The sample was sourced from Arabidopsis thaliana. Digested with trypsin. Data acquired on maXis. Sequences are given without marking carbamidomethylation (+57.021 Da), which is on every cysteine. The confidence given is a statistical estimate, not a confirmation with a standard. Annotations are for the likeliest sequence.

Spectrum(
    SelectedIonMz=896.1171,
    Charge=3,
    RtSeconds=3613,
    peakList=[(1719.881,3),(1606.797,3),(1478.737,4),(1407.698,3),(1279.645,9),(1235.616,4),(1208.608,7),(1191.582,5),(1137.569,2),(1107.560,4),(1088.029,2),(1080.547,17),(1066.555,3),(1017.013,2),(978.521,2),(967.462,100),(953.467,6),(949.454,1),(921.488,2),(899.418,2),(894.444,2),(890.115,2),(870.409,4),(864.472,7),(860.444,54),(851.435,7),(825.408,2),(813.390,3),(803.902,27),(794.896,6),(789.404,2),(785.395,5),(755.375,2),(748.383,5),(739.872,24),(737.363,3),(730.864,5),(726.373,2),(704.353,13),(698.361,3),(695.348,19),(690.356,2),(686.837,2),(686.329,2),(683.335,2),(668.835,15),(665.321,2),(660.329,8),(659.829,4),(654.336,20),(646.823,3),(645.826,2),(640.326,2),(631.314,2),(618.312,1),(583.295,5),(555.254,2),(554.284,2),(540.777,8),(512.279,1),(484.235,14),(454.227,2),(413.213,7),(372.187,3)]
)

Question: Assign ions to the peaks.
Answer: 372.187 -> internal QTAA, 413.213 -> y4, 454.227 -> internal PLGGE, 484.235 -> y9(2+), 512.279 -> y5, 540.777 -> y10(2+), 554.284 -> b11(2+), 555.254 -> internal PGDWV, 583.295 -> b5, 618.312 -> b12(2+), 631.314 -> y12-H2O(2+), 640.326 -> y12(2+), 654.336 -> b6, 659.829 -> b13-H2O(2+), 668.835 -> b13(2+), 695.348 -> b14-H2O(2+), 698.361 -> y6, 704.353 -> b14(2+), 726.373 -> y14(2+), 730.864 -> b15-H2O(2+), 739.872 -> b15(2+), 794.896 -> b16-H2O(2+), 803.902 -> b16(2+), 813.390 -> y7, 851.435 -> b17-H2O(2+), 860.444 -> b17(2+), 864.472 -> b8, 870.409 -> y8, 890.115 -> p-H2O(3+), 921.488 -> b9, 949.454 -> y9-H2O, 967.462 -> y9, 978.521 -> b10, 1017.013 -> y20(2+), 1080.547 -> y10, 1088.029 -> b21(2+), 1107.560 -> b11, 1137.569 -> b22(2+), 1191.582 -> y11-NH3, 1208.608 -> y11, 1235.616 -> b12, 1279.645 -> y12, 1407.698 -> b14, 1478.737 -> b15, 1606.797 -> b16, 1719.881 -> b17

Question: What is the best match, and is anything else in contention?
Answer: HLGQFAPLGGEQTAAQLPGDWVSIGH [confident]

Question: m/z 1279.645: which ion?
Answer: At m/z 1279.645: y12, corresponding to the last 12 residues (AQLPGDWVSIGH), charge 1+.

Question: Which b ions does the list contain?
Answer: b5, b6, b8, b9, b10, b11, b12, b13, b14, b15, b16, b17, b21 and b22.

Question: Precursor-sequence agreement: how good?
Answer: The deviation from the calculated m/z of 896.1173 is -0.2 ppm.